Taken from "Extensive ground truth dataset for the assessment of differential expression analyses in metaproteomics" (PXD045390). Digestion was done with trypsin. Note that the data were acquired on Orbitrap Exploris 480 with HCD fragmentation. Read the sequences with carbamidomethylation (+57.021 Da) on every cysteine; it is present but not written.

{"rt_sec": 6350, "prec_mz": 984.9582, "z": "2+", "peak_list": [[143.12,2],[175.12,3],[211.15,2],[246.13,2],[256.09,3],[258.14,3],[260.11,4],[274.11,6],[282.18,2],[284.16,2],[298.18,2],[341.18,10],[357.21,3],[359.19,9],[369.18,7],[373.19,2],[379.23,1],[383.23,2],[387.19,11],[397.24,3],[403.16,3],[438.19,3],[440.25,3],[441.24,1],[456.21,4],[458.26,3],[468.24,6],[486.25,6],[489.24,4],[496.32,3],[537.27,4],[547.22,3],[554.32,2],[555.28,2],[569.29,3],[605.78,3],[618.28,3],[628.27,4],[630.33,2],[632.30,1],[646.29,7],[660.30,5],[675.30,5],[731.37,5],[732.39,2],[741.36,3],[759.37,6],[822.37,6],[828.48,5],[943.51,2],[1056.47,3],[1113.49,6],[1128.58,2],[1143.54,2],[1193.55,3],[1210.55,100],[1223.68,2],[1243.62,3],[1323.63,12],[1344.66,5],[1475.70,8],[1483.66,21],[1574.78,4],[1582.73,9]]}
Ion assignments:
mz,ion
175.12,y1
211.15,internal LP
256.09,b3-18
258.14,internal SGI
260.11,internal VC
274.11,b3
357.21,internal SGIV
359.19,a4
369.18,b4-18
373.19,internal IVC
387.19,b4
458.26,a5
468.24,b5-18
486.25,b5
489.24,y4
605.78,y11^2
618.28,y5
628.27,b6-18
646.29,b6
675.30,y6
731.37,a7
741.36,b7-18
759.37,b7
822.37,y7
1056.47,y9
1113.49,y10
1210.55,y11
1323.63,y12
1483.66,y13
1582.73,y14
Proposed peptide: ESGIVCLPGAYFGEGQER (prob. 99%)
Mods: only the fixed ones
Cleavages seen: 12 of 17
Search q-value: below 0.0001
Measured neutral mass: 1967.902 Da